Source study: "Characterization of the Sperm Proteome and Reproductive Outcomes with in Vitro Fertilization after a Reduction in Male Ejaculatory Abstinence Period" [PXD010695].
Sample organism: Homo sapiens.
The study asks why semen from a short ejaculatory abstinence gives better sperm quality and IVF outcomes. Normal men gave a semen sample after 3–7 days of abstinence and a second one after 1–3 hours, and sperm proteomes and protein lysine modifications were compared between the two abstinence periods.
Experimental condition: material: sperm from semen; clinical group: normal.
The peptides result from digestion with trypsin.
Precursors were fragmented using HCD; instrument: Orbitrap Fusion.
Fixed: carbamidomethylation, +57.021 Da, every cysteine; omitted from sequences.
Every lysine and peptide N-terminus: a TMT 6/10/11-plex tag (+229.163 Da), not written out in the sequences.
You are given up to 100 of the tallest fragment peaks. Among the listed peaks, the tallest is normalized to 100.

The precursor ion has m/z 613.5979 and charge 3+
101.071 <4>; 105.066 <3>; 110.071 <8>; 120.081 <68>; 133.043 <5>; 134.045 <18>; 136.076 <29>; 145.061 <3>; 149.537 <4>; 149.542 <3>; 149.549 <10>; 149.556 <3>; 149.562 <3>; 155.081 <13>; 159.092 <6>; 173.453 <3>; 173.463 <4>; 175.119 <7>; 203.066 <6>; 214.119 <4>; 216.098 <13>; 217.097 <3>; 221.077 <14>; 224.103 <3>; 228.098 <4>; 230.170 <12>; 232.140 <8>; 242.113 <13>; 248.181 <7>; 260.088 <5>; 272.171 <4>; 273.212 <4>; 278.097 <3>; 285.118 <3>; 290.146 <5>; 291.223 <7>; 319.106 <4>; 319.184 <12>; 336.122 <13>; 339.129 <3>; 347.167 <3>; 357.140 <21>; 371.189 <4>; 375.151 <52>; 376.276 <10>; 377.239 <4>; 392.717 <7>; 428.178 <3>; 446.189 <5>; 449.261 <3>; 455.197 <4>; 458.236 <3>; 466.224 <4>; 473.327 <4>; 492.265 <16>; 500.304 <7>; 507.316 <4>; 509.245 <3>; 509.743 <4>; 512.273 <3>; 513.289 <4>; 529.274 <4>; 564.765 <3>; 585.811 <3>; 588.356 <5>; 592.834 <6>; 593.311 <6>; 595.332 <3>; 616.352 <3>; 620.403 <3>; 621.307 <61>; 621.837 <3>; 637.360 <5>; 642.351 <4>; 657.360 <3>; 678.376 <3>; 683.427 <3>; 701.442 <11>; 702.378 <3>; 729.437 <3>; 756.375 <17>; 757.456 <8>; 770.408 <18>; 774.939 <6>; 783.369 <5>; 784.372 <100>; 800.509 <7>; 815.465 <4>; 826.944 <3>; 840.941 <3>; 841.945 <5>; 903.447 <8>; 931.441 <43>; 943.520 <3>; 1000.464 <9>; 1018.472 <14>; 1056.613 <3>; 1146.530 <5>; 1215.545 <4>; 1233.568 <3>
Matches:
#1 FDEYFSQSCAPGSD, confident, 99%
Formula: C77[13C]4H112N17[15N]O29S
Calculated mass: 1837.7668 Da
Backbone bonds with an ion: 13 of 13
Taxon: Homo sapiens
Neutral mass: 1837.772 Da
Cleavage: one end was not made by the enzyme
Order taken from the database: none
Interpreted peaks:
134.045: y(1)
221.077: y(2)
278.097: y(3)
375.151: y(4)
446.189: y(5)
377.239: b(1)
492.265: b(2)
621.307: b(3)
784.372: b(4)
931.441: b(5)
1018.472: b(6)
1146.530: b(7)
1233.568: b(8)
203.066: y(2)-H2O
260.088: y(3)-H2O
357.140: y(4)-H2O
428.178: y(5)-H2O
1000.464: b(6)-H2O
1215.545: b(8)-H2O
593.311: a(3)
756.375: a(4)
903.447: a(5)
145.061: int GS
155.081: int PG
216.098: int SQ
224.103: int PGS-H2O
242.113: int PGS
319.106: int SCA
101.071: immonium Q
120.081: immonium F
133.043: immonium C(cam)
136.076: immonium Y
230.170: cleaved tag